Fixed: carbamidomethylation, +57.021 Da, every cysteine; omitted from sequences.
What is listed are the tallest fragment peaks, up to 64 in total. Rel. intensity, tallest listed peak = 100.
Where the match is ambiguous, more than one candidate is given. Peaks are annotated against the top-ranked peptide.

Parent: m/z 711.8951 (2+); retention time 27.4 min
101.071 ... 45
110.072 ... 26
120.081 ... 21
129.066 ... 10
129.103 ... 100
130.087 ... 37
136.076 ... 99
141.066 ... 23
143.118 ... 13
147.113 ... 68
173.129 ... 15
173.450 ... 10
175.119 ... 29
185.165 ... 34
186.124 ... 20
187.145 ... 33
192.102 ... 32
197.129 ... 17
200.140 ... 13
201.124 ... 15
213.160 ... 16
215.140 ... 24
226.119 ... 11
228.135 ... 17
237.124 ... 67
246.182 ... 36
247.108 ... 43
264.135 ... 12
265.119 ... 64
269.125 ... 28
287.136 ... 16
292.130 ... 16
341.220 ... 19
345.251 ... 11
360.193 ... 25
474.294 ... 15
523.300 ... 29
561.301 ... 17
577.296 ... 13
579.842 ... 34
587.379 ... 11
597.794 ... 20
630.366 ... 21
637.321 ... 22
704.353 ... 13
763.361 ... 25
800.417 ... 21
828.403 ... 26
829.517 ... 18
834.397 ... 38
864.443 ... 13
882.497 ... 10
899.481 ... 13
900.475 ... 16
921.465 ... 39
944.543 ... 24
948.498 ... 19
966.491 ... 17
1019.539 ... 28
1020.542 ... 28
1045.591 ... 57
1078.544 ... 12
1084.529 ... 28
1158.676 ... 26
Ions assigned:
147.113  y(1) +K
246.182  y(2) +V
345.251  y(3) +V
474.294  y(4) +E
587.379  y(5) +I
829.517  y(7) +NK
944.543  y(8) +D
1045.591  y(9) +T
523.300  y(9)^2+
1158.676  y(10) +I
579.842  y(10)^2+
630.366  y(11)^2+ +T
265.119  b(2) +YT
1078.544  b(9)
129.103  y(1)-18
130.087  y(1)-17
247.108  b(2)-18
360.193  b(3)-18
237.124  a(2)
187.145  internal-TI-28
197.129  internal-TI-18
215.140  internal-TI
136.076  immonium Y
First choice: YTITDNKIEVVK, 99%
Mods: none
Chemical formula: C64H107N15O21
Calculated mass: 1421.7766 Da
Error: -0.7 ppm
Bonds covered: 10 of 11
Measured neutral mass: 1421.776 Da
Stretches of unproven order: N6-K7

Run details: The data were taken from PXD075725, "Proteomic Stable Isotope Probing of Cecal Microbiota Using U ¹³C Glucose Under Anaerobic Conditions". Proteomic stable isotope probing was used to identify active members of mouse cecal microbiota that assimilate carbon from glucose. Cecal microbiota were incubated anaerobically in deoxygenated M9 medium with 100% U-13C glucose, and proteins were analysed by metaproteomics to measure 13C incorporation. The protein sample was treated with trypsin for digestion. Data were collected with HCD fragmentation on Orbitrap Fusion Lumos.